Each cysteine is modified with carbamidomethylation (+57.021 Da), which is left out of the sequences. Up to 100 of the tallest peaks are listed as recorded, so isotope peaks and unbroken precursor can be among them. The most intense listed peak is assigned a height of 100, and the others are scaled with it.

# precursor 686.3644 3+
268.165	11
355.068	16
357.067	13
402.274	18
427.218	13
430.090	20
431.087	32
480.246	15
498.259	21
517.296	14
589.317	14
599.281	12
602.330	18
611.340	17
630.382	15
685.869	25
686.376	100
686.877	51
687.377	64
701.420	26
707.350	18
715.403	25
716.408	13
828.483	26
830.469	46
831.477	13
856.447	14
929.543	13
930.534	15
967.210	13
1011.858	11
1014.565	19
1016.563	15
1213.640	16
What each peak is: 402.274 is y(4), 517.296 is y(5) +D, 630.382 is y(6) +L, 701.420 is y(7) +A, 830.469 is y(8) +E, 929.543 is y(9) +V, 1016.563 is y(10) +S, 427.218 is b(4)-H2O, 498.259 is b(5)-H2O, 611.340 is b(6)-H2O, 599.281 is PEWSV internal, 831.477 is y(8) M+1
Peptide matches:
  ETLTALPEWSVEALDGVVK | 90%
Mods: none
Elemental formula: C93H149N21O31
Error: -0.7 ppm
Explained intensity: 29%
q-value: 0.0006
From protein: Glutamate--tRNA ligase (gltX, Q1D8Y1)
Location: 408-426
Observed mass: 2056.071 Da

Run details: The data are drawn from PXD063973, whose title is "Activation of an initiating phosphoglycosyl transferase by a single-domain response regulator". The biological source of the sample is Myxococcus xanthus DK 1622. Protein digestion was performed with trypsin. Acquired on Orbitrap Exploris 480 with HCD.